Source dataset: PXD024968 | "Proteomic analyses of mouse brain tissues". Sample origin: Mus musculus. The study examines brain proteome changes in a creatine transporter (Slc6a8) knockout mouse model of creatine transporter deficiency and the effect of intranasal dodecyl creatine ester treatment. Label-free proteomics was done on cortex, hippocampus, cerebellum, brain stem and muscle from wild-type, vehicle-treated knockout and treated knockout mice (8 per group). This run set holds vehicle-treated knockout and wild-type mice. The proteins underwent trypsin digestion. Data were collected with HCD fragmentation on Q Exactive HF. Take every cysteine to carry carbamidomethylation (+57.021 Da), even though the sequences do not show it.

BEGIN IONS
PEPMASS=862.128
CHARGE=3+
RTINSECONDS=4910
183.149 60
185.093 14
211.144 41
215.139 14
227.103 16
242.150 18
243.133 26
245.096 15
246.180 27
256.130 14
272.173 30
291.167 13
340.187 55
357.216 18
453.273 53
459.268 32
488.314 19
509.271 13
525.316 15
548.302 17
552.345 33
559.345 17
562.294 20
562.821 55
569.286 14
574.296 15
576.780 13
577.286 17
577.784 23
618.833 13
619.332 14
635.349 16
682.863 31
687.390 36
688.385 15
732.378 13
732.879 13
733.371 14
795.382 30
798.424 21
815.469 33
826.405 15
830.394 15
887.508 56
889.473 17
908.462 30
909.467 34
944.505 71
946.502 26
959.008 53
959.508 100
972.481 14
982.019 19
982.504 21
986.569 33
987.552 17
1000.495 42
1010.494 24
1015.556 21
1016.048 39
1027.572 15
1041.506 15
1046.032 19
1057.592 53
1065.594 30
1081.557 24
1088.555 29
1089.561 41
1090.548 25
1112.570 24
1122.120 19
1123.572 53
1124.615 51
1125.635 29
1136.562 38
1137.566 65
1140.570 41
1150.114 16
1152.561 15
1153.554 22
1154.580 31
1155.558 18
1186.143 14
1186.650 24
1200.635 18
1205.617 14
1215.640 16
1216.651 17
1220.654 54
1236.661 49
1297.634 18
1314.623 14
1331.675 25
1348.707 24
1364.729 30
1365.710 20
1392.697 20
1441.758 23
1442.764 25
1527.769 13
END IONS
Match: SPTGPLDRDALLQYLEQQALEVK (confident)
Bond coverage: 14 of 22; Observed mass: 2583.362 Da
Ions assigned: 185.093 -> b2, 246.180 -> y2, 256.130 -> int(PTG), 357.216 -> y3-H2O, 488.314 -> y4, 559.345 -> y5, 562.294 -> b11^2+, 618.833 -> b12^2+, 619.332 -> b12^2+ M+1, 682.863 -> b13^2+, 687.390 -> y6, 798.424 -> y7-NH3, 815.469 -> y7, 944.505 -> y8, 959.008 -> y16^2+, 959.508 -> y16^2+ M+1, 1010.494 -> b10, 1057.592 -> y9, 1123.572 -> b11, 1150.114 -> y20^2+, 1200.635 -> y21^2+, 1220.654 -> y10, 1236.661 -> b12, 1331.675 -> y11-NH3, 1348.707 -> y11, 1364.729 -> b13, 1527.769 -> b14